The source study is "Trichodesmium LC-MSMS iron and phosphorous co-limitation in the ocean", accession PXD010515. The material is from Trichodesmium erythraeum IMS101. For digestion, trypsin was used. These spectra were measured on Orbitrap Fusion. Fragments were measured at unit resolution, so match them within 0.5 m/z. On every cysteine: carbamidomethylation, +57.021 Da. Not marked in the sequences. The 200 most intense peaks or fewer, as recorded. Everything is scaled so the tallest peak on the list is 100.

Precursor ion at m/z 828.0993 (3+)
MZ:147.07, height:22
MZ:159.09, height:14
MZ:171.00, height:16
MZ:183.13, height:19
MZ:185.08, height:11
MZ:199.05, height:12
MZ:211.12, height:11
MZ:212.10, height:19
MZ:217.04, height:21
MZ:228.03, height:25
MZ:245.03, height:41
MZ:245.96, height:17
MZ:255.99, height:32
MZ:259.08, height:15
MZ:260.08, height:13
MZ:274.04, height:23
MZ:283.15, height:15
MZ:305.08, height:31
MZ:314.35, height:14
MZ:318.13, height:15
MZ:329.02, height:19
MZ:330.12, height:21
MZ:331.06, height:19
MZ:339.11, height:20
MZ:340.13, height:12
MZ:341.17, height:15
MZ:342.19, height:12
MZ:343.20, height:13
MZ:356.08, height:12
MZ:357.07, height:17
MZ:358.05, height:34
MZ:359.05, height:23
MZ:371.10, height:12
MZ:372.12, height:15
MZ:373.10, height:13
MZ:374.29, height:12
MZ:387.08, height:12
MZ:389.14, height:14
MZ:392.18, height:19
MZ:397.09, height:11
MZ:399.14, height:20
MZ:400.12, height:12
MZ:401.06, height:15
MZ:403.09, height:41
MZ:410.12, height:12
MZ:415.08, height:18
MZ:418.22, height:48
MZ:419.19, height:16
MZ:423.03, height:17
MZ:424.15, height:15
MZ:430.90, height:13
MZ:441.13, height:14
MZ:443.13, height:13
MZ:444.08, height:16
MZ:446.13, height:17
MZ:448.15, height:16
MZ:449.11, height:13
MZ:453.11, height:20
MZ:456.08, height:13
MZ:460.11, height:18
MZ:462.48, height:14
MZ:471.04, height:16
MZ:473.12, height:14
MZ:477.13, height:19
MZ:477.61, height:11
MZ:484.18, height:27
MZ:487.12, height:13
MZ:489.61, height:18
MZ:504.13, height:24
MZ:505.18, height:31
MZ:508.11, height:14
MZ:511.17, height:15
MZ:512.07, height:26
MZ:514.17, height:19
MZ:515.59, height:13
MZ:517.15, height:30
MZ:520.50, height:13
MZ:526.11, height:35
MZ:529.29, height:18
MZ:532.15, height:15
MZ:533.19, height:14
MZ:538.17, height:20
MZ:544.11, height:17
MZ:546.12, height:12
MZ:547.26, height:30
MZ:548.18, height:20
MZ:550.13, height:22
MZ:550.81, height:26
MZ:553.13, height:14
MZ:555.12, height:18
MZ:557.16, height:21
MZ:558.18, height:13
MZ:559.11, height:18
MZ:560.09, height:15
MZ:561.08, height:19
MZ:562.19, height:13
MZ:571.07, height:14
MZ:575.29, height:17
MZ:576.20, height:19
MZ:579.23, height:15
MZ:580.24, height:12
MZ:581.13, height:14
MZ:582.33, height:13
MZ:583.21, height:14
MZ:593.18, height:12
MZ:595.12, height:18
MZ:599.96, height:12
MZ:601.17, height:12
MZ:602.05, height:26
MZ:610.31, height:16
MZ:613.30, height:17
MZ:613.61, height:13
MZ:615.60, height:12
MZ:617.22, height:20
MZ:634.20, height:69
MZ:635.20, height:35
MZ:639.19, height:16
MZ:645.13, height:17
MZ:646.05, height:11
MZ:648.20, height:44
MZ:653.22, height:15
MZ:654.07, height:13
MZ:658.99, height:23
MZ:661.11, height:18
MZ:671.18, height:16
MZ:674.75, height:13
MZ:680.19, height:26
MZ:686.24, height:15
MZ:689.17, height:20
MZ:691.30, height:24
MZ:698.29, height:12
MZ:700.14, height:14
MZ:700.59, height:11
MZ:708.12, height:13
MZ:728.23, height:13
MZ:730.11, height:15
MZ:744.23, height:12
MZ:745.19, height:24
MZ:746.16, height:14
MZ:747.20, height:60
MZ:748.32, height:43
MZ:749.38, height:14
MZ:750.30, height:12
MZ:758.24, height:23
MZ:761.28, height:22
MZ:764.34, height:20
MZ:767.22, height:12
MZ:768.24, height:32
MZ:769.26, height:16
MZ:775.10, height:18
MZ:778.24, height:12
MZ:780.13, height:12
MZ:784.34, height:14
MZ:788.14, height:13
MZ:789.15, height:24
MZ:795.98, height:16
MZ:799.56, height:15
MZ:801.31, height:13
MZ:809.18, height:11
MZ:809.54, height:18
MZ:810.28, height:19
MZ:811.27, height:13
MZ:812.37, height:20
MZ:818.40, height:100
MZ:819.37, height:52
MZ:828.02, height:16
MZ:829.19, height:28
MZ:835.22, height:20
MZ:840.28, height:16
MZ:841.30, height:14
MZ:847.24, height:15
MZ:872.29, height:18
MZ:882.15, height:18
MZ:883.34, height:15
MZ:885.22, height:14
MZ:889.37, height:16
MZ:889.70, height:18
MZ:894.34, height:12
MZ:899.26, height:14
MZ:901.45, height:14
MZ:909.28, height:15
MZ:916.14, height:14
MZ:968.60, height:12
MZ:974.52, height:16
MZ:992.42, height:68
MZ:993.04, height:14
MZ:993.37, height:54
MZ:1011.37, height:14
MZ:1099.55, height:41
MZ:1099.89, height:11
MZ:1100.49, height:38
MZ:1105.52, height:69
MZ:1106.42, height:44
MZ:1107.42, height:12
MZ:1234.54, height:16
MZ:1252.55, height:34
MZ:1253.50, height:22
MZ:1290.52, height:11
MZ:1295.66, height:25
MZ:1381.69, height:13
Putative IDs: {"LNDQMLNPNFPVPLQIMGAELK": "near certain, 99%"}
Modified residues: none
Elemental formula: C111H180N28O32S2
Matched intensity: 8%
Cleavages seen: 14 of 21
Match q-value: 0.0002
Source protein: Beta-lactamase-like (Tery_1865, Q114F3)
Protein's organism: Trichodesmium erythraeum
Observed mass: 2481.276 Da
Fragment matches: y1+ = 147.07; b2+ = 228.03; b3+ = 343.20; y3+ = 389.14; y4+ = 460.11; b4+ = 471.04; y5+ = 517.15; y11++ = 599.96; b5+ = 602.05; y6+ = 648.20; y7+ = 761.28; y8+ = 889.37; y10+ = 1099.55; y12+ = 1295.66